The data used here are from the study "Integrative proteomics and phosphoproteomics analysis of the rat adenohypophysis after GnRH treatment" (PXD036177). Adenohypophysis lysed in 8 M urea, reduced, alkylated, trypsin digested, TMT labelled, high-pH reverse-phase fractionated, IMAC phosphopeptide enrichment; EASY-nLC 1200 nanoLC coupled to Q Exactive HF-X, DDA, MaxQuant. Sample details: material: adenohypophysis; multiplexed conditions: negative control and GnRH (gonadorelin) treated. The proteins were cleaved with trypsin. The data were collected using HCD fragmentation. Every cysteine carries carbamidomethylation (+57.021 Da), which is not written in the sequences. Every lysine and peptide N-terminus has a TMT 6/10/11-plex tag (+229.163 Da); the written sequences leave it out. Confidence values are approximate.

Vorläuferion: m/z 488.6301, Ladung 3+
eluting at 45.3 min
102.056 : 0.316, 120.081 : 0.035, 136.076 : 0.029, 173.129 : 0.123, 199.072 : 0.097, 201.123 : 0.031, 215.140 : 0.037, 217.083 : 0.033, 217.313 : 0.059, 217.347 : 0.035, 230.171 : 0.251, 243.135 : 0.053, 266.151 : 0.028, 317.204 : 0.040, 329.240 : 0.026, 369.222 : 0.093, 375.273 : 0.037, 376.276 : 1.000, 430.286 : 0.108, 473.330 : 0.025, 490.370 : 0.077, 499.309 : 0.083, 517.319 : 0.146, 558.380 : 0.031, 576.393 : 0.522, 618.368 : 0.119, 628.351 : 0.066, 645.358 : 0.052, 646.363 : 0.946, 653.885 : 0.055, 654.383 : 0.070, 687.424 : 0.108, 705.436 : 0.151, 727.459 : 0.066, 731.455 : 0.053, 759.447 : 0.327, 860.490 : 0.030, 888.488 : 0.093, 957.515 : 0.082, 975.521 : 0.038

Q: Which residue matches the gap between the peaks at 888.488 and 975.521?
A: The spacing of 87.033 matches serine (S), whose residue mass is 87.032.

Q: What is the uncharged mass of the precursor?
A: 1462.868 Da, the result of (m/z minus 1.00728) times 3.

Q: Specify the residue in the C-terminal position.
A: K, that is, lysine.

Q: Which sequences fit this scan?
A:
1) SLSELESLK (high, 99%)

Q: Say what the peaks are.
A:
mz,ion
376.276,y1
576.393,y3
705.436,y4
317.204,b1
430.286,b2
517.319,b3
646.363,b4
759.447,b5
888.488,b6
975.521,b7
558.380,y3-H2O
687.424,y4-H2O
499.309,b3-H2O
628.351,b4-H2O
957.515,b7-H2O
618.368,a4
731.455,a5
860.490,a6
173.129,int. LS-CO
199.072,int. SE-H2O
201.123,int. LS
215.140,int. EL-CO
217.083,int. SE
243.135,int. EL
102.056,E immonium
230.171,intact tag

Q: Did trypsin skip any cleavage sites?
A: No.

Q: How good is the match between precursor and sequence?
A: The theoretical m/z is 488.6289, which gives an error of +2.5 ppm.

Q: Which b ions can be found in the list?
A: b1, b2, b3, b4, b5, b6 and b7.

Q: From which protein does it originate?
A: Oxysterol-binding protein (Osbp, D4A9D8), residues 236 to 244.